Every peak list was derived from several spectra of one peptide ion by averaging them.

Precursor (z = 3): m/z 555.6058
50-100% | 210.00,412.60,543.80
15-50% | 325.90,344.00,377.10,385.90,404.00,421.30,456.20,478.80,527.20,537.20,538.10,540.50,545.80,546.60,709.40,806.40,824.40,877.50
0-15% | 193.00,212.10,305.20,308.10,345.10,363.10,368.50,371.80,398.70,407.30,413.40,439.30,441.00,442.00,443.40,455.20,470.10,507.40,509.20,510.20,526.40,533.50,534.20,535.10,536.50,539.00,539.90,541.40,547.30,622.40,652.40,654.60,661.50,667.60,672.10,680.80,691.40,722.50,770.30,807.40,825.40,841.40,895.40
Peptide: GSVHQNFADGTFVTGK, good, 90%
Mods: none; Formula: C73H109N21O24; Intensity explained: 31%
Ion assignments:
- y3, 305.20
- b4-H2O, 363.10
- b7 2+, 385.90
- y4, 404.00
- y8 2+, 412.60
- b8 2+, 421.30
- b9 2+, 478.80
- b10 2+, 507.40
- b5, 509.20
- y6, 652.40
- b13 2+, 680.80
- y7-H2O, 691.40
- y7, 709.40
- b7, 770.30
- y8, 824.40
- y8 isotope, 825.40
- b8, 841.40
- y9, 895.40

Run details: organism=Rattus norvegicus. Precursor fragmentation: CID. Low-resolution MS/MS; allow 0.5 m/z on fragment masses.